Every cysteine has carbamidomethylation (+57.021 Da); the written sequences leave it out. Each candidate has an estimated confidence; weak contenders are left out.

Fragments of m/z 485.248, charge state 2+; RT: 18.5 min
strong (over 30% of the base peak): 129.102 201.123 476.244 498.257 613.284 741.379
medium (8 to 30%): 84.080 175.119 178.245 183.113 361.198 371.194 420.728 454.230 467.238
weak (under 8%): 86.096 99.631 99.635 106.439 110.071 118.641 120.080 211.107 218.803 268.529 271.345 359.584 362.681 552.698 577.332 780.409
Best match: EVKDHWR (confident)
Mods: none; Formula: C43H64N14O12; Intensity explained: 67%; Measured neutral mass: 968.481 Da; Order taken from the database: none
Interpreted peaks: 175.119 y1; 361.198 y2; 498.257 y3; 613.284 y4; 741.379 y5; 371.194 y5^2+; 420.728 y6^2+; 362.681 y5-NH3^2+; 211.107 b2-H2O; 454.230 b4-H2O; 201.123 a2; 476.244 precursor-H2O^2+; 84.080 imm(K-NH3); 110.071 imm(H)

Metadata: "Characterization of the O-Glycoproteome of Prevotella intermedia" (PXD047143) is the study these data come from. This sample is of Prevotella intermedia ATCC 25611 = DSM 20706 origin. Sample conditions: strain: ATCC 25611. Cleaved with trypsin. Instrument: Orbitrap Fusion Lumos.